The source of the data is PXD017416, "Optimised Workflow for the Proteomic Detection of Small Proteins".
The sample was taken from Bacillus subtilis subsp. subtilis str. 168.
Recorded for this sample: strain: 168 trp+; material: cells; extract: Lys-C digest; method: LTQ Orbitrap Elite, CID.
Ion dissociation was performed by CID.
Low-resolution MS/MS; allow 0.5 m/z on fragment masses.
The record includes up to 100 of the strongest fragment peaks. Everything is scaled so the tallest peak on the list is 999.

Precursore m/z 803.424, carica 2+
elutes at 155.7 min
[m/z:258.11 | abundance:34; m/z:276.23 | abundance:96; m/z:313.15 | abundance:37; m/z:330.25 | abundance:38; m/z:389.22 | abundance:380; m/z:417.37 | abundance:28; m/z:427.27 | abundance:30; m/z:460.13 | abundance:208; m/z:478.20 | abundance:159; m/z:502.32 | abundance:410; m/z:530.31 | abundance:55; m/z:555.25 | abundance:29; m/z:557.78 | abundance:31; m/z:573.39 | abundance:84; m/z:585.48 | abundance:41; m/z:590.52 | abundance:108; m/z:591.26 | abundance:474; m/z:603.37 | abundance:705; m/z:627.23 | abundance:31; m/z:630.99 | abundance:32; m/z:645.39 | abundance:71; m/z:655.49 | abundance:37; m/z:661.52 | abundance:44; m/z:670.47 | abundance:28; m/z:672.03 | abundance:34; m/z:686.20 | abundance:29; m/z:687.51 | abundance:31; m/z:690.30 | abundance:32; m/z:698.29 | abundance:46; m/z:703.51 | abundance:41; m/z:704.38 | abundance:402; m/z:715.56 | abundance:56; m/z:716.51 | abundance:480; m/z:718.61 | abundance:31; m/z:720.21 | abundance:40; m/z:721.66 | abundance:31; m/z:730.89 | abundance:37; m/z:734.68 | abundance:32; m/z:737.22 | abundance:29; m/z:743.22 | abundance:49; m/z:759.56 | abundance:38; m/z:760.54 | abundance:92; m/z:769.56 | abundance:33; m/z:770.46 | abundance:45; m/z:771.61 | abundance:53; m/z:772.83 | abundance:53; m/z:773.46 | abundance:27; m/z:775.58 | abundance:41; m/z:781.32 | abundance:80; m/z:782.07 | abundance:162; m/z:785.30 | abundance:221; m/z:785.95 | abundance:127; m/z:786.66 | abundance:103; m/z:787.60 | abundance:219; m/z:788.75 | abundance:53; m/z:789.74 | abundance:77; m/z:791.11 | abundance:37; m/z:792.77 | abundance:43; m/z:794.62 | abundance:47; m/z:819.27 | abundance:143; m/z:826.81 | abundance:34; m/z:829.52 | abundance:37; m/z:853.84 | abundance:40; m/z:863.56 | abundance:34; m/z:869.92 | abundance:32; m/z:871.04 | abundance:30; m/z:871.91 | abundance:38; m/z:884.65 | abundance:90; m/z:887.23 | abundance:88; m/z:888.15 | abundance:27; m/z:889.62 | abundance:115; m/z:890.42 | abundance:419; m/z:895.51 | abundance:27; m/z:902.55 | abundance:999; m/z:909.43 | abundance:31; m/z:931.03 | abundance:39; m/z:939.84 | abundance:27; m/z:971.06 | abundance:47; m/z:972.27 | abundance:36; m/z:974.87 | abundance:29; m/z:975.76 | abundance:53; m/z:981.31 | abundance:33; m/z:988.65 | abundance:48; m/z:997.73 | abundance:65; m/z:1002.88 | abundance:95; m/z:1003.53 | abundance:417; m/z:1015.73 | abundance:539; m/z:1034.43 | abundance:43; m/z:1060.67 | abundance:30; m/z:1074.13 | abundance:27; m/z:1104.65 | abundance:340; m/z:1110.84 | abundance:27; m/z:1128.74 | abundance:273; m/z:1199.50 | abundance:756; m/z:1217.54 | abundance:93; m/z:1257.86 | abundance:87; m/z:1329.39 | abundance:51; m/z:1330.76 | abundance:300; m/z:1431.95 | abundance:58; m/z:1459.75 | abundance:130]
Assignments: 276.23: y2; 389.22: y3; 502.32: y4; 603.37: y5; 716.51: y6; 787.60: y7; 902.55: y8; 1015.73: y9; 1128.74: y10; 1257.86: y11; 478.20: b4; 591.26: b5; 704.38: b6; 819.27: b7; 890.42: b8; 1003.53: b9; 1104.65: b10; 1217.54: b11; 1330.76: b12; 1459.75: b13; 258.11: y2-H2O; 585.48: y5-H2O; 769.56: y7-H2O; 770.46: y7-NH3; 460.13: b4-H2O; 573.39: b5-H2O; 788.75: y7 isotope
Call: (+43.01)-MSSELLDALTILEK - strong
Elemental formula: C69H120N16O25S
Monoisotopic mass: 1604.8331 Da
Share of listed intensity explained: 63%
Bond coverage: 11 of 13
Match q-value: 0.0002
Species: Bacillus subtilis
Order not shown by the fragments: M1-S3